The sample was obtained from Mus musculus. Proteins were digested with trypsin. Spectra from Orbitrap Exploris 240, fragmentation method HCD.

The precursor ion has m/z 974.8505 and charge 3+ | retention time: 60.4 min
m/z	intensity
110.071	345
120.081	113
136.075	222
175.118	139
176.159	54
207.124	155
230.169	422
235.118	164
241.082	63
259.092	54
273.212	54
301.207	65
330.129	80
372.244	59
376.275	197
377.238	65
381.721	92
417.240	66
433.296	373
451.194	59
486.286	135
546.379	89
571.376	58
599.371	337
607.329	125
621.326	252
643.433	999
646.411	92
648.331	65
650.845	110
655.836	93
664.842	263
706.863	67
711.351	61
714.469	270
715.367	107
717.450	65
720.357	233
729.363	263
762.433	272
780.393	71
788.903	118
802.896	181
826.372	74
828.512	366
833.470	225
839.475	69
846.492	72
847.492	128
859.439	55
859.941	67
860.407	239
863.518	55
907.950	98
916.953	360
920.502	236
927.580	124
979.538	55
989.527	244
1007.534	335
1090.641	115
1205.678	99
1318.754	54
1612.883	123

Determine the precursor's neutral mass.
It is 2921.530 Da, since (m/z − 1.00728) × 3 gives that value.

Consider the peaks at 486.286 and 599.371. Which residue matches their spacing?
The residue matching the gap of 113.085 is leucine or isoleucine (L/I), residue mass 113.084.

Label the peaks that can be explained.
[(376.275, "y1 +K[+229.1629]"), (433.296, "y2 +G"), (546.379, "y3 +I"), (643.433, "y4 +P"), (714.469, "y5 +A"), (828.512, "y6 +N"), (927.580, "y7 +V"), (1090.641, "y8 +Y"), (1205.678, "y9 +D"), (1318.754, "y10 +L"), (301.207, "b1 +[+229.1629]-A"), (372.244, "b2 +A"), (486.286, "b3 +N"), (599.371, "b4 +L"), (762.433, "b5 +Y"), (833.470, "b6 +A"), (920.502, "b7 +S"), (1007.534, "b8 +S"), (621.326, "b10++ +PH"), (664.842, "b11++ +S"), (729.363, "b12++ +E"), (802.896, "b13++ +F"), (859.439, "b14++ +L"), (916.953, "b15++ +D"), (989.527, "b8-H2O"), (655.836, "b11-H2O++"), (720.357, "b12-H2O++"), (907.950, "b15-H2O++"), (273.212, "a1"), (571.376, "a4"), (979.538, "a8"), (207.124, "PH-CO internal"), (235.118, "PH internal"), (451.194, "PHSE internal"), (110.071, "Imm-H"), (120.081, "Imm-F"), (136.075, "Imm-Y"), (230.169, "intact tag"), (859.941, "b14++ isotope")]

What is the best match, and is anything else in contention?
1. [+229.1629]-AANLYASSPHSEFLDYVNAPIGK[+229.1629], 99%

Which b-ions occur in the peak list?
b1, b2, b3, b4, b5, b6, b7, b8, b10, b11, b12, b13, b14 and b15.

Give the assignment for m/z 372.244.
m/z 372.244 corresponds to b2, i.e. the first 2 residues (AA), charge 1+.